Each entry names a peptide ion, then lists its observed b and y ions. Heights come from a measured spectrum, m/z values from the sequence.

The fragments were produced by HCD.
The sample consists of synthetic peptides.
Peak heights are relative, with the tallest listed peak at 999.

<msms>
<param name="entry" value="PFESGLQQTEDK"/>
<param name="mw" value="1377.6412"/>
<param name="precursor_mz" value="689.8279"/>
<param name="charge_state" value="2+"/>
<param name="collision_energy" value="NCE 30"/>
<mz>147.113 245.128 262.140 374.171 391.182 461.203 492.230 518.225 567.767 620.289 631.309 641.302 748.347 759.367 861.431 887.426 918.453 988.473 1005.485 1117.516 1134.527 1232.543 1281.596</mz>
<RelativeIntensity>97 713 188 398 68 106 224 36 10 199 85 64 193 75 106 55 342 82 868 117 999 48 457</RelativeIntensity>
<ion>"y1" "b2" "y2" "b3" "y3" "b4" "y4" "b5" "y10²⁺" "y5" "b6" "y11²⁺" "y6" "b7" "y7" "b8" "y8" "b9" "y9" "b10" "y10" "b11" "y11"</ion>
</msms>

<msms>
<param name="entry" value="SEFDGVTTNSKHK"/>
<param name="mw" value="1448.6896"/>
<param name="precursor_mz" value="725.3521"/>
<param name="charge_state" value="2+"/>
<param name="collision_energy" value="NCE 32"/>
<mz>147.113 217.082 284.172 364.150 412.267 479.177 486.267 499.299 536.199 543.781 613.342 617.315 635.267 652.299 681.836 714.389 815.437 914.505 971.527 1086.554 1233.622</mz>
<RelativeIntensity>126 777 278 100 26 78 123 38 110 184 95 352 70 29 32 259 999 139 529 423 209</RelativeIntensity>
<ion>"y1" "b2" "y2" "b3" "y3" "b4" "y9²⁺" "y4" "b5" "y10²⁺" "y5" "y11²⁺" "b6" "b12²⁺" "y12²⁺" "y6" "y7" "y8" "y9" "y10" "y11"</ion>
</msms>

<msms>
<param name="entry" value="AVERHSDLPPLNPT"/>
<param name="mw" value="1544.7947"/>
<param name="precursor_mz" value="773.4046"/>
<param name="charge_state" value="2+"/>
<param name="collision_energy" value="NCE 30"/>
<mz>120.066 171.113 217.118 300.155 331.161 398.191 454.733 456.257 503.259 541.298 551.786 593.315 608.328 638.351 665.349 680.347 713.875 751.435 795.374 908.458 1005.511 1215.648 1329.691</mz>
<RelativeIntensity>9 21 999 12 186 64 240 43 685 55 191 43 198 450 381 14 28 16 456 777 87 226 503</RelativeIntensity>
<ion>"y1" "b2" "y2" "b3" "y3" "b7²⁺" "b8²⁺" "b4" "b9²⁺" "y5" "b10²⁺" "b5" "b11²⁺" "y6" "b12²⁺" "b6" "b13²⁺" "y7" "b7" "b8" "b9" "b11" "b12"</ion>
</msms>

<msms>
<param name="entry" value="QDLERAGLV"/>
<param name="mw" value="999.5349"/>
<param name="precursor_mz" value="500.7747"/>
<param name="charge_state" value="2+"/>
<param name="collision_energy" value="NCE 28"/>
<mz>118.086 231.170 244.093 288.192 357.177 357.182 379.232 385.693 442.235 515.330 642.321 644.373 713.358 757.457 770.379 872.484 883.463</mz>
<RelativeIntensity>740 234 307 31 72 72 64 77 336 495 31 691 32 999 190 471 228</RelativeIntensity>
<ion>"y1" "y2" "b2" "y3" "b3" "b6²⁺" "y7²⁺" "b7²⁺" "b8²⁺" "y5" "b5" "y6" "b6" "y7" "b7" "y8" "b8"</ion>
</msms>

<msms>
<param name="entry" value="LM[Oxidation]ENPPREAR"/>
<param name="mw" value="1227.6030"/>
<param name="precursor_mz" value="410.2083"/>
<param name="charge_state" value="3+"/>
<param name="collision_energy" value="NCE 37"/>
<mz>175.119 246.156 261.127 266.154 314.680 363.206 375.199 420.228 484.749 558.267 628.353 725.405 839.448</mz>
<RelativeIntensity>494 794 52 32 122 999 111 634 499 103 78 85 30</RelativeIntensity>
<ion>"y1" "y2" "b2" "y4²⁺" "y5²⁺" "y6²⁺" "y3" "y7²⁺" "y8²⁺" "y9²⁺" "y5" "y6" "y7"</ion>
</msms>

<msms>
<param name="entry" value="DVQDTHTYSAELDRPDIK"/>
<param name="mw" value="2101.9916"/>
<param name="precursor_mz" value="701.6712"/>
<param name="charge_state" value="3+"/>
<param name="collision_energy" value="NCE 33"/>
<mz>147.113 215.103 260.197 314.692 343.161 428.748 458.188 472.277 528.788 559.236 572.304 628.378 653.836 696.295 704.359 743.405 772.889 797.342 816.368 823.413 856.489 864.895 880.926 922.408 944.955 960.406 978.950 985.531 1056.568 1143.600 1247.517 1306.664 1407.711</mz>
<RelativeIntensity>432 239 999 36 84 37 36 52 16 58 35 139 34 51 83 134 165 165 74 160 152 62 245 636 188 32 52 123 82 163 34 150 92</RelativeIntensity>
<ion>"y1" "b2" "y2" "y5²⁺" "b3" "y7²⁺" "b4" "y4" "y9²⁺" "b5" "y10²⁺" "y5" "y11²⁺" "b6" "y12²⁺" "y6" "y13²⁺" "b7" "b14²⁺" "y14²⁺" "y7" "b15²⁺" "y15²⁺" "b16²⁺" "y16²⁺" "b8" "b17²⁺" "y8" "y9" "y10" "b11" "y11" "y12"</ion>
</msms>

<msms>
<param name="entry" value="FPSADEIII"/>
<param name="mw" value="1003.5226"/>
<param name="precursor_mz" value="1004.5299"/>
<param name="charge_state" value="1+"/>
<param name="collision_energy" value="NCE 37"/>
<mz>245.128 332.160 403.198 518.225 647.267 760.351</mz>
<RelativeIntensity>661 484 329 881 999 157</RelativeIntensity>
<ion>"b2" "b3" "b4" "b5" "b6" "b7"</ion>
</msms>

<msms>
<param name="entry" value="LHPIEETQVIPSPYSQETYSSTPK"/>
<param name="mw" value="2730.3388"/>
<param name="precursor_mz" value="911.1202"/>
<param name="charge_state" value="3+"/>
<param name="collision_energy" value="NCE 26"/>
<mz>244.166 251.150 474.743 524.277 694.322 719.372 737.838 783.388 786.365 842.907 910.465 948.479 1047.547 1127.521 1160.631 1290.585 1344.716 1387.638 1571.722</mz>
<RelativeIntensity>42 126 154 246 484 41 31 26 745 128 999 360 649 137 501 33 27 163 804</RelativeIntensity>
<ion>"y2" "b2" "b8²⁺" "b9²⁺" "y12²⁺" "b6" "y13²⁺" "y7" "y14²⁺" "y15²⁺" "b16²⁺" "b8" "b9" "y10" "b10" "y11" "b12" "y12" "y14"</ion>
</msms>

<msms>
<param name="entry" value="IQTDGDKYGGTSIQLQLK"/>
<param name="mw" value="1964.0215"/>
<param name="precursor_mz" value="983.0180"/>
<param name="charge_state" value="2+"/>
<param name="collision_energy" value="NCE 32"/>
<mz>147.113 242.150 260.197 343.198 388.255 458.225 501.340 612.281 629.398 630.273 668.385 732.852 742.482 754.409 758.368 789.394 811.923 829.514 853.423 862.447 921.431 926.476 930.562 978.453 987.583 1035.474 1044.605 1136.522 1207.668 1223.554 1335.763 1336.638 1450.790 1464.697 1507.812 1577.781 1622.838 1705.839 1723.886</mz>
<RelativeIntensity>193 999 371 97 283 82 360 126 234 123 77 131 51 173 137 77 84 134 86 271 224 97 75 60 152 37 631 49 431 198 107 191 35 153 119 75 35 63 161</RelativeIntensity>
<ion>"y1" "b2" "y2" "b3" "y3" "b4" "y4" "b12²⁺" "y5" "b6" "y12²⁺" "b14²⁺" "y6" "y14²⁺" "b7" "b15²⁺" "y15²⁺" "y7" "b16²⁺" "y16²⁺" "b8" "y17²⁺" "y8" "b9" "y9" "b10" "y10" "b11" "y11" "b12" "y12" "b13" "y13" "b14" "y14" "b15" "y15" "b16" "y16"</ion>
</msms>

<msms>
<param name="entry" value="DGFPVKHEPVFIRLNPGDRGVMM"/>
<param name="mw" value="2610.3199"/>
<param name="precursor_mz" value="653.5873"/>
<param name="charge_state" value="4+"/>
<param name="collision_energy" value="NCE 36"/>
<mz>150.058 173.056 281.099 320.124 391.203 417.177 431.699 455.725 504.251 516.245 567.969 593.290 623.313 635.344 656.670 679.855 699.368 708.317 732.391 744.727 753.389 764.742 781.399 802.924 813.764 821.430 851.450 862.391 875.475 910.442 915.971 976.434 984.501 1048.548 1089.518 1098.082</mz>
<RelativeIntensity>122 104 62 105 60 24 29 94 47 17 102 110 35 6 123 101 145 11 46 8 539 422 21 202 26 15 999 58 7 71 204 22 274 72 23 7</RelativeIntensity>
<ion>"y1" "b2" "y2" "b3" "b7²⁺" "b4" "y8²⁺" "b8²⁺" "b9²⁺" "b5" "y15³⁺" "y5" "y11²⁺" "b17³⁺" "y17³⁺" "y12²⁺" "y18³⁺" "y6" "y19³⁺" "b20³⁺" "y13²⁺" "y20³⁺" "b7" "y14²⁺" "y21³⁺" "b22³⁺" "y15²⁺" "y8" "b15²⁺" "b8" "y16²⁺" "y9" "y17²⁺" "y18²⁺" "y10" "y19²⁺"</ion>
</msms>

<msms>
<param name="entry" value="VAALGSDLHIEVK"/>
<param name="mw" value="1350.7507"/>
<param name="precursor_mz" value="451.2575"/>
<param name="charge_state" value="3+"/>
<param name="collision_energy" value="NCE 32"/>
<mz>147.113 171.113 242.150 246.181 313.187 369.729 375.224 427.243 470.759 488.308 499.269 555.811 591.330 625.367 626.848 738.451 853.478 940.510 997.531 1106.584 1110.615 1181.652</mz>
<RelativeIntensity>310 999 359 458 90 97 161 51 147 269 619 350 111 349 43 181 176 185 953 10 101 12</RelativeIntensity>
<ion>"y1" "b2" "b3" "y2" "y5²⁺" "y6²⁺" "y3" "y7²⁺" "y8²⁺" "y4" "y9²⁺" "y10²⁺" "y11²⁺" "y5" "y12²⁺" "y6" "y7" "y8" "y9" "b11" "y10" "y11"</ion>
</msms>

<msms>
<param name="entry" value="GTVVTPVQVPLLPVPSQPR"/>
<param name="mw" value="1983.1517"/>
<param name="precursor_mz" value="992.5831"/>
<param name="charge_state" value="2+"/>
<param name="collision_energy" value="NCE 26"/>
<mz>175.119 258.145 272.172 357.213 458.261 555.314 584.315 654.382 665.896 683.383 763.956 780.436 782.441 814.480 864.014 881.509 893.520 1006.604 1091.646 1103.657 1202.726 1204.730 1330.784 1400.851 1429.853 1526.905 1627.953 1712.995</mz>
<RelativeIntensity>10 44 67 118 267 11 243 46 10 7 357 439 90 237 27 355 55 10 24 999 142 111 104 52 28 423 71 8</RelativeIntensity>
<ion>"y1" "b3" "y2" "b4" "b5" "b6" "y5" "b7" "y12²⁺" "y6" "y14²⁺" "y7" "b8" "y15²⁺" "y16²⁺" "b9" "y8" "y9" "b11" "y10" "y11" "b12" "y12" "b14" "y13" "y14" "y15" "b17"</ion>
</msms>